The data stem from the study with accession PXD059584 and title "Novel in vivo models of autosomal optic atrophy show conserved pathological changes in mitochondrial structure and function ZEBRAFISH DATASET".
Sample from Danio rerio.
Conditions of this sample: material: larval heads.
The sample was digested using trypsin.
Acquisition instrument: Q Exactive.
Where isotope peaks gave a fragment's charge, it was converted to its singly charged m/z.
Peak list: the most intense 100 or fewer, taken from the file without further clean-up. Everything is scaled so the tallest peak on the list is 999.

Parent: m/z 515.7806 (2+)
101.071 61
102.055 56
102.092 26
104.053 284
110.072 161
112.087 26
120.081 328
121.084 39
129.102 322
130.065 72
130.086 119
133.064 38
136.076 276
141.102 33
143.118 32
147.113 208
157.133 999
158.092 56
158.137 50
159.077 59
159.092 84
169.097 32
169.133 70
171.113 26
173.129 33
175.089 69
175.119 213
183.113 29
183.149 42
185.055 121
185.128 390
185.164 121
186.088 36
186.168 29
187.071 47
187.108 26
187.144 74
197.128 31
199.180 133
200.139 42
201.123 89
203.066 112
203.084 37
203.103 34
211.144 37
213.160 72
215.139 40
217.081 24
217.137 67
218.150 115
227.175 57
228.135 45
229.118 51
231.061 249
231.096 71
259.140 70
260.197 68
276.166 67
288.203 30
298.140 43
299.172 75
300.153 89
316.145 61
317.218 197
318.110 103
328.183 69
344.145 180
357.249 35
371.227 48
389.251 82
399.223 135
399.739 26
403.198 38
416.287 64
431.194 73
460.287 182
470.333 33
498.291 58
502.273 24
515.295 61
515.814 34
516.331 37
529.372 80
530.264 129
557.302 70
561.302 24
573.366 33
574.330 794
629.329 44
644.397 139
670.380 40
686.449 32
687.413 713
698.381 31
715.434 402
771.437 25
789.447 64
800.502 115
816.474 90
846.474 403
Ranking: {"DDIINAITR": "near certain, 99%"}
Modified residues: none
Chemical formula: C43H75N13O16
Monoisotopic mass: 1029.5455 Da
Precursor mass error: +1.1 ppm
Cleavages seen: 7 of 8
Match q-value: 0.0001
From protein: Uncharacterized protein col6a3 isoform X1 (col6a3, A0AC58GGD6)
Location: 12273-12281
Taxon: Danio rerio
Fragment annotation: imm. R-NH3 = 112.087; y1-NH3 = 158.092; y1 = 175.119; a2 = 203.066; b2 = 231.061; y2-NH3 = 259.140; y2 = 276.166; internal INA = 299.172; b3 = 344.145; y3 = 389.251; y4 = 460.287; y5-NH3 = 557.302; y5 = 574.330; y6 = 687.413; y7 = 800.502